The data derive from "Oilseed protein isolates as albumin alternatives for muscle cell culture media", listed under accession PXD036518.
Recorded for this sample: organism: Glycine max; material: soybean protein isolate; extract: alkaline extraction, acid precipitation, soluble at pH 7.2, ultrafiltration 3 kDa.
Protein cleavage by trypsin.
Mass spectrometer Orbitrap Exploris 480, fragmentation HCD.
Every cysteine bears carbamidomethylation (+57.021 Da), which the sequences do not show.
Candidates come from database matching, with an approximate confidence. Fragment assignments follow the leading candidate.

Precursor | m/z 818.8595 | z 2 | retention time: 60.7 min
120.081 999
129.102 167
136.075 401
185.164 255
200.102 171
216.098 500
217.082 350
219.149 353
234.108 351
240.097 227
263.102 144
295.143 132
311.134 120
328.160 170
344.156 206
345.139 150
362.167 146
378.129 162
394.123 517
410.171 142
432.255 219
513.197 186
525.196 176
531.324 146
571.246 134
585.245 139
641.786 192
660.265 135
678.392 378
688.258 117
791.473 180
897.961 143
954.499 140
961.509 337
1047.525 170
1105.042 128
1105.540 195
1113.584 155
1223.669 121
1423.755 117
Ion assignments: 234.11 = y2 +QS, 362.17 = y3 +Q, 394.12 = b3 +YDD, 688.26 = b5 +FF, 216.10 = y2-18, 217.08 = y2-17, 344.16 = y3-18, 345.14 = y3-17, 660.27 = a5, 200.10 = int QA, 263.10 = int DF, 295.14 = int FF, 328.16 = int QAQ, 378.13 = int DDF, 410.17 = int DFF, 525.20 = int DDFF, 120.08 = imm F, 136.08 = imm Y
Best candidate: YDDFFLSSTQAQQS
Certainty: very likely
PTMs: none; Calculated mass: 1635.7053 Da; Precursor error: -0.5 ppm; Explained intensity: 54%; Backbone bonds with an ion: 4 of 13; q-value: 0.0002; Stretches of unproven order: Y1-D3, L6-A11, Q13-S14